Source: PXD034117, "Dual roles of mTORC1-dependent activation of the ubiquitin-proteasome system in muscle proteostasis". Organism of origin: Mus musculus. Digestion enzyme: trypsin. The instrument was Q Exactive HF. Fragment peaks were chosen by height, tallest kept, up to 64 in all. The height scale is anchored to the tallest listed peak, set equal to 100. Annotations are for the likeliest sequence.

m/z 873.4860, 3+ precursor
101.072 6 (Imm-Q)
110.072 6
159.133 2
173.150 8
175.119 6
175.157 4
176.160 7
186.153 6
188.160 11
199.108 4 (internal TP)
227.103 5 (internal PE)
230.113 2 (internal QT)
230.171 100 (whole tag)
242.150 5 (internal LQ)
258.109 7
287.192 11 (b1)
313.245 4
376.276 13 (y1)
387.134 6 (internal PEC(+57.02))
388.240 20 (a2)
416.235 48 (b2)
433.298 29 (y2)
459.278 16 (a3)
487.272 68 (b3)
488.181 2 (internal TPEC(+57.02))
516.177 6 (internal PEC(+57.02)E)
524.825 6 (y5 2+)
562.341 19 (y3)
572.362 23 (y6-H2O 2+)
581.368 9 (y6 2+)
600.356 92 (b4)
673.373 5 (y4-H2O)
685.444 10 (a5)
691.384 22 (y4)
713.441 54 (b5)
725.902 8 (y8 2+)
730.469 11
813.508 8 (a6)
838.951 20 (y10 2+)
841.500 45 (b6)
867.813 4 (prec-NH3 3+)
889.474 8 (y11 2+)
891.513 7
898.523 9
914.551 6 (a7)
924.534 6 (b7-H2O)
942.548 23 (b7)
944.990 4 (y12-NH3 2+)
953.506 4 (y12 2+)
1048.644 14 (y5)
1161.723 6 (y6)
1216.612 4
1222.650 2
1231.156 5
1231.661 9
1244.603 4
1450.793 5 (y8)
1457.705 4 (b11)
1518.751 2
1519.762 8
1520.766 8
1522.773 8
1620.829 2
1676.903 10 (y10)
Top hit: (+229.16)-GEALLQTPEC(+57.02)EIK(+229.16)EEGK(+229.16)
Estimated confidence: 0.99
Molecular formula: C105[13C]12H195N24[15N]3O37S
Calculated monoisotopic mass: 2617.4242 Da
Precursor mass error: +4.6 ppm
Explained intensity: 84%
Bonds covered: 14 of 16
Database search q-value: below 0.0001
Protein match: Titin (Ttn, A2ASS6)
Organism: Mus musculus
Observed mass: 2617.436 Da
Order taken from the database: P8-E9, C10-E11